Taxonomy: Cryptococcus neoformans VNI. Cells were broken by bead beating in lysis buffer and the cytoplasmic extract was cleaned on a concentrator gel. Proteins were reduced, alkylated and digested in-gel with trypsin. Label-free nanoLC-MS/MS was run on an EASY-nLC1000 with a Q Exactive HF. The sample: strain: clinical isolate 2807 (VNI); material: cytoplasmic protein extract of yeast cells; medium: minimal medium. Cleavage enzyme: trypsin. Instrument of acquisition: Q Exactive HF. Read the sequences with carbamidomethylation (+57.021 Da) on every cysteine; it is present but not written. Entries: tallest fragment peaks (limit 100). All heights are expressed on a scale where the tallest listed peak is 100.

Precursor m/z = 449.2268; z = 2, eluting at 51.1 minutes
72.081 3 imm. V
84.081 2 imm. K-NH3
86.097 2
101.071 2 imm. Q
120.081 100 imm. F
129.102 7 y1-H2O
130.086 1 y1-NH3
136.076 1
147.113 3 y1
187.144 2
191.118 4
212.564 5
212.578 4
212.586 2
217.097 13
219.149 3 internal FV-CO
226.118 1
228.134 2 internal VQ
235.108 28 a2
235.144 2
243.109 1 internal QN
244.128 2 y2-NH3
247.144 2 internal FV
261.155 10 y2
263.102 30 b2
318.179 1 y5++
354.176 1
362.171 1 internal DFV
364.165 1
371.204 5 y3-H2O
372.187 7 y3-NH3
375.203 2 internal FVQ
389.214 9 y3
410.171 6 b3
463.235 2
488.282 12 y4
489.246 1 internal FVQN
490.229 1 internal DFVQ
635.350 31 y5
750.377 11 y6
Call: FDFVQNK
Match probability: 0.99
Also possible: none found
Mods: none | Monoisotopic mass: 896.4392 Da | Error: -0.2 ppm | Explained intensity: 87% | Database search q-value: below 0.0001 | From protein: 40S ribosomal protein S4 (CNAG_00640, J9VF99) | Organism: Cryptococcus neoformans | Measured neutral mass: 896.439 Da | Residues the ladder does not order: none